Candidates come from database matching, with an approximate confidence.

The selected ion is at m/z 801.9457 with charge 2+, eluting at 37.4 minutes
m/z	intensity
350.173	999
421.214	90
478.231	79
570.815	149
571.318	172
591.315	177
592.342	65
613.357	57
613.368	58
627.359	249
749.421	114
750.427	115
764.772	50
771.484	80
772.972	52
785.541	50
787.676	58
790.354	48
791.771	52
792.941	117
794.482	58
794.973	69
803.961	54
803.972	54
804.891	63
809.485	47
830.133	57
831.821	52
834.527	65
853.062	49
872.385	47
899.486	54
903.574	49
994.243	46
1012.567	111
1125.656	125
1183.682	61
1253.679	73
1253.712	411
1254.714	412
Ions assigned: 350.173 -> y3+ +PFS; 478.231 -> y5+ +GA; 591.315 -> y6+ +I; 899.486 -> b8+; 1012.567 -> b9+ +I; 1125.656 -> b10+ +I; 1253.712 -> b12+ +GA; 627.359 -> b12++; 749.421 -> b14++ +PF; 792.941 -> p-H2O++; 1254.714 -> b12+ 13C
Candidate peptides:
1. [+42.0106]-SSKPKSLEIIGAPFS (0.90)
Molecular formula: C73H119N17O23; Precursor mass error: +6.5 ppm; Share of listed intensity explained: 59%; Bonds covered: 5 of 14; Neutral mass: 1601.877 Da

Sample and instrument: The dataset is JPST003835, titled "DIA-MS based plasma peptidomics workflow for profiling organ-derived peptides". The biological source of the sample is Mus musculus. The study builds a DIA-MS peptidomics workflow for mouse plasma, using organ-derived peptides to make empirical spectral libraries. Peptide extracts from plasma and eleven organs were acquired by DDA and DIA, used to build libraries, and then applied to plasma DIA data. Recorded for this sample: material: liver; extract: endogenous peptide extract. Protease: none. Note that the instrument was timsTOF HT.